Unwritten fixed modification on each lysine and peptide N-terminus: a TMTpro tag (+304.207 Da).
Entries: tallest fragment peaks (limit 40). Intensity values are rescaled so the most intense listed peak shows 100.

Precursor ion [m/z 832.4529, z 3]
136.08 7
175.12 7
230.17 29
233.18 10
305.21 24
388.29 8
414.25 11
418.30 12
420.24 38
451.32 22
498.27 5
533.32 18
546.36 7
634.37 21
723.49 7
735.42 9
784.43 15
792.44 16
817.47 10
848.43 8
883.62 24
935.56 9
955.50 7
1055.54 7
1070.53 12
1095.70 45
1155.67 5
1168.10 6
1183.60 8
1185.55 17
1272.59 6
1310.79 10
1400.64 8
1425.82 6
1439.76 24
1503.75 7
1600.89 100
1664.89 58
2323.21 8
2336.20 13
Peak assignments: y1 (451.32), y2 (883.62), y4 (1095.70), y6 (1310.79), y7 (1425.82), b1 (420.24), b2 (533.32), b3 (634.37), b4 (735.42), b5 (792.44), b6 (955.50), b7 (1070.53), b8 (1185.55), b9 (1272.59), b10 (1400.64), imm Y (136.08), whole tag (305.21)
ID: DLTTGYDDSQPDKK, 99%
PTMs: only the fixed ones; Chemical formula: C90[13C]21H178N20[15N]6O37; Error: -0.2 ppm; Cleavages seen: 12 of 13; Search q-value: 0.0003; Protein: Phosphopentomutase (Pgm2, Q7TSV4); Residues: 528-541; Organism: Mus musculus; Observed mass: 2494.337 Da; Residues the ladder does not order: P11-D12

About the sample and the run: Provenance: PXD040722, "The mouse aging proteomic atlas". Sampled organism(s): Mus musculus. Sample conditions: strain: C57BL/6J; genotype: wild type; mixed in run: ages 6, 15, 24 and 30 months. The enzyme used for digestion was trypsin. Acquisition was done on Orbitrap Fusion Lumos.